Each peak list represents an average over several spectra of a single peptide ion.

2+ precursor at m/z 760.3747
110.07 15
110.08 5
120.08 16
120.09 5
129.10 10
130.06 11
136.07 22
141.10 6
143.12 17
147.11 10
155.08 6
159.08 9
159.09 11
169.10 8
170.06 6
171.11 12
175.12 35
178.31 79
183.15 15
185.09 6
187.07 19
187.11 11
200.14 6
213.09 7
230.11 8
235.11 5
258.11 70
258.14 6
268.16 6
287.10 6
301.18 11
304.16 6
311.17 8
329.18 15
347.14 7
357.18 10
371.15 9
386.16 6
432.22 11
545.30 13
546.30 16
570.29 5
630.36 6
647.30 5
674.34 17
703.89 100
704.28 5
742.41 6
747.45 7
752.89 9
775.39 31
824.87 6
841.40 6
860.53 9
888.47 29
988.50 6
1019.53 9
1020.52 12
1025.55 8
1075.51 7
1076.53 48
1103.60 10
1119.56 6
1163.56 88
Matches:
#1 ADAVSGMLTELQER (confidence 0.99)
Calculated mass: 1518.7348 Da; Share of listed intensity explained: 47%; Source protein: Tryptophan--tRNA ligase (trpS, P00954); Location: 278-291; Organism: Escherichia coli; Residues whose order the peaks leave open: A1-D2, G6-M7
Peak annotations:
143.12: int. AV-CO
159.08: a2
169.10: int. VS-H2O
171.11: int. AV
175.12: y1
187.07: b2
187.11: int. VS
230.11: a3
258.11: b3
258.14: int. AVS
304.16: y2
329.18: a4
357.18: b4
432.22: y3
545.30: y4
674.34: y5
775.39: y6
888.47: y7
1076.53: y9
1163.56: y10

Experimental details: Source organism: Escherichia coli. MS2 fragmentation method: HCD.